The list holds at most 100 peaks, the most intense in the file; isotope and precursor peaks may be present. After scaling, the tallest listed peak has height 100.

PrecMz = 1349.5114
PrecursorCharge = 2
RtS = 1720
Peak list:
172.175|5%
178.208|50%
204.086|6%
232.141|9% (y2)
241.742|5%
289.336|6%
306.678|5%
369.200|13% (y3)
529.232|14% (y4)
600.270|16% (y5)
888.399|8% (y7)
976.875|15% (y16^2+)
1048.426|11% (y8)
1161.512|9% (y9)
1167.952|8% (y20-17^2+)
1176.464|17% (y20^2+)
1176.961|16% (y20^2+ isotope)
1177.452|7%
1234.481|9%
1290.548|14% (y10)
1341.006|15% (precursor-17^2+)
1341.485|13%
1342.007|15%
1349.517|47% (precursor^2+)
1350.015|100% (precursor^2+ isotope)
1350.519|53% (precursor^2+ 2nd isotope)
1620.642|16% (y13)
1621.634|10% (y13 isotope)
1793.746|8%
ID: AC[Carbamidomethyl]DGINDC[Carbamidomethyl]GDQSDELC[Carbamidomethyl]C[Carbamidomethyl]KAC[Carbamidomethyl]HGR
Est. probability: 99%
Theoretical neutral mass: 2697.0094 Da
Precursor error: -0.4 ppm
Matched intensity: 75%
Bond coverage: 11 of 22
Measured neutral mass: 2697.008 Da
Stretches of unproven order: A1-D3, G4-D7, C8-D10, Q11-D13, C17-K18, G22-R23

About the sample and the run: Material from Macaca mulatta was analysed. Experimental condition: material: depleted plasma; health: cortical injury of primary motor cortex; time: 14 days after injury (before second infusion). The proteins had been digested by trypsin. For these measurements the instrument was Orbitrap Fusion Lumos and fragmentation was done by HCD.